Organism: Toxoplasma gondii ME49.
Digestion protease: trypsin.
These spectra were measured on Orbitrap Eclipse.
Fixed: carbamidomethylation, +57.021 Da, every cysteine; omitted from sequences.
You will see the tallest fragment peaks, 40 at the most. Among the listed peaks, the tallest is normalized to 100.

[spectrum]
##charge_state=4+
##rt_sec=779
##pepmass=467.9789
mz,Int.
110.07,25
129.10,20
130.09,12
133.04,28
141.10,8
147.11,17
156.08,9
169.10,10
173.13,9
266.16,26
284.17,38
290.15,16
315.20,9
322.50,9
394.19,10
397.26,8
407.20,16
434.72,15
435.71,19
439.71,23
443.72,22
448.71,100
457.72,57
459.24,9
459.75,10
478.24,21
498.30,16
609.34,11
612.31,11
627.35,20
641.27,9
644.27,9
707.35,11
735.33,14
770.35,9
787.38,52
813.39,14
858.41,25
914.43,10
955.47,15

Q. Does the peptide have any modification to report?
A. No modification to report.

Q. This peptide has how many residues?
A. Residues: 17.

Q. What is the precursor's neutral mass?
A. 1867.886 Da, found by subtracting 1.00728 from the m/z and multiplying the difference by 4.

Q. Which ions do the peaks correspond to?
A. 110.07: imm. H, 129.10: y1-H2O, 130.09: y1-NH3, 133.04: imm. C(cam), 141.10: internal PA-CO, 147.11: y1, 169.10: internal PA, 266.16: y2-H2O, 284.17: y2, 394.19: y6²⁺, 397.26: y3, 407.20: b8²⁺, 448.71: b9-H2O²⁺, 457.72: b9²⁺, 478.24: y8²⁺, 498.30: y4, 609.34: y5-H2O, 612.31: b5, 627.35: y5, 735.33: y14-H2O²⁺, 770.35: y6-NH3, 787.38: y6, 813.39: b8, 858.41: y7, 914.43: b9, 955.47: y8

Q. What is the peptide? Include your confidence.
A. RKPDDSGGTPACETLHK
Assignment confidence: high

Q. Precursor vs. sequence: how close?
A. The calculated m/z is 467.9784, so the error is +1.0 ppm.